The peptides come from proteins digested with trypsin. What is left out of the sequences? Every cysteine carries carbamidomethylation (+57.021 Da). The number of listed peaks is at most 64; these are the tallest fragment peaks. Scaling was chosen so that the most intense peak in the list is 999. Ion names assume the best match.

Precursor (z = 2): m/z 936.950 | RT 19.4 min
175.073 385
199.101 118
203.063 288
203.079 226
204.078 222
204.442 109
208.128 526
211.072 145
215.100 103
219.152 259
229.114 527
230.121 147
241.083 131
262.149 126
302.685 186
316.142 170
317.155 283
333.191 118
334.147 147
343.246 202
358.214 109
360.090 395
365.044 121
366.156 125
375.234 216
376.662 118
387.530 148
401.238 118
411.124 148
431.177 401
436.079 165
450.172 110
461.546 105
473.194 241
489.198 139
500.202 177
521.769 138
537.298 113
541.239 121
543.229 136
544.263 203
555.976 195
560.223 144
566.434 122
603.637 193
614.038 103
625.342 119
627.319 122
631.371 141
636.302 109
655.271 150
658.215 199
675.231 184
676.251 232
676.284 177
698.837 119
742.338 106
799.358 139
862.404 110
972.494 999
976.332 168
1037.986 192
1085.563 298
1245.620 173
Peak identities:
y2 +SR 262.149
y3 +I 375.234
y8 972.494
y9 +I 1085.563
b2 +SD 203.063
b4 +LD 431.177
b5 +E 560.223
b6 +D 675.231
y3-NH3 358.214
a2 175.073
Interpretation: SDLDEDIIPEEEIISR
Confidence in the match: 0.90
Could also be: -
Elemental formula: C79H129N19O33
Calculated monoisotopic mass: 1871.9000 Da
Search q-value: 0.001